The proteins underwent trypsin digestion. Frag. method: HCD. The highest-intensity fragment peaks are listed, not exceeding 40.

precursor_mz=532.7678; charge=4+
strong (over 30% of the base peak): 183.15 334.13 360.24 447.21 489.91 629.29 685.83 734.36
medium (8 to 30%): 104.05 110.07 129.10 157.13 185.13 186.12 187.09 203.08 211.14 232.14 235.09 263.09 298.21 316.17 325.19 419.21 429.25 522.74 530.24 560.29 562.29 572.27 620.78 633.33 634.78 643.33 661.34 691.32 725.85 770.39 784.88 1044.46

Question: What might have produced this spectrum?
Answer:
1. MMALLTPLNVNC[+57.0215]HASDGRK (prob. 99%)

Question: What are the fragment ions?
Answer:
- 360.24: y3
- 562.29: y5
- 633.33: y6
- 770.39: y7
- 1044.46: y9
- 522.74: y9++
- 572.27: y10++
- 629.29: y11++
- 685.83: y12++
- 734.36: y13++
- 489.91: y13+++
- 784.88: y14++
- 263.09: b2
- 334.13: b3
- 447.21: b4
- 560.29: b5
- 661.34: b6
- 129.10: y1-H2O
- 620.78: y11-NH3++
- 725.85: y13-NH3++
- 643.33: b6-H2O
- 235.09: a2
- 419.21: a4
- 157.13: int. AL-CO
- 183.15: int. PL-CO
- 185.13: int. AL
- 203.08: int. MA
- 211.14: int. PL
- 298.21: int. ALL
- 316.17: int. MAL
- 325.19: int. PLN
- 429.25: int. MALL
- 104.05: Imm-M
- 110.07: Imm-H

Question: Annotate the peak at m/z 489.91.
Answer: m/z 489.91 is labelled y13+++, which refers to the last 13 residues (PLNVNCHASDGRK), charge 3+.